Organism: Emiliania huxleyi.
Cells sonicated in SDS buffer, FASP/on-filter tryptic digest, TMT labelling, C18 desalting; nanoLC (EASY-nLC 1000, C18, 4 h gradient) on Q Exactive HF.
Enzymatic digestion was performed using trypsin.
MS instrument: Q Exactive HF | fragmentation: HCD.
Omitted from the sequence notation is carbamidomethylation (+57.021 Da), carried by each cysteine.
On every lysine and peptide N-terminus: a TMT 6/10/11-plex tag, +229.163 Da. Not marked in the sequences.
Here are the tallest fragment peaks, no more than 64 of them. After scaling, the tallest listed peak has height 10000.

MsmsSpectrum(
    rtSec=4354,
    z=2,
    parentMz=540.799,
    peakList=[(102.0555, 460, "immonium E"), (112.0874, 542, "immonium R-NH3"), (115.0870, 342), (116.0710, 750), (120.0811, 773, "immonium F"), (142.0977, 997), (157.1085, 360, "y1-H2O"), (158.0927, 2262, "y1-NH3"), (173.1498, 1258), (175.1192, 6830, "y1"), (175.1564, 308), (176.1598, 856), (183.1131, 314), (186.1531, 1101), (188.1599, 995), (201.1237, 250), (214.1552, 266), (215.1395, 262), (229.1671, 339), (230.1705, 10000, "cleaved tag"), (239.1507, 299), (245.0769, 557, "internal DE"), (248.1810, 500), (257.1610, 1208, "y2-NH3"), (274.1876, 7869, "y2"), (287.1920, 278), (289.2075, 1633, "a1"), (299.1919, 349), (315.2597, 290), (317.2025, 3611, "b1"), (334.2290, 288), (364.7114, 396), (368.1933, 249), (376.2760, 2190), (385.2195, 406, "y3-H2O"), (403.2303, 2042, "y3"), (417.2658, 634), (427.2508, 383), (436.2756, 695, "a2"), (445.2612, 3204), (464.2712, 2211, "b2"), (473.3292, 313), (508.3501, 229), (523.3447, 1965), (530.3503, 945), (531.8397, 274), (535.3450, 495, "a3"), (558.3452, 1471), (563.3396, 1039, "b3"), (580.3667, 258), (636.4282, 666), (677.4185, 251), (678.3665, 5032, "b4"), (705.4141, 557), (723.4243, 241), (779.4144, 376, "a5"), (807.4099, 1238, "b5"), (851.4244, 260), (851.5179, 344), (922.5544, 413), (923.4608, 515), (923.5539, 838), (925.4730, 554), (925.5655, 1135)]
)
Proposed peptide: SFVDEVR (99%)
Bond coverage: 6 of 6; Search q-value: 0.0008; Protein's organism: Emiliania huxleyi; Neutral mass: 1079.583 Da; Residues the ladder does not order: none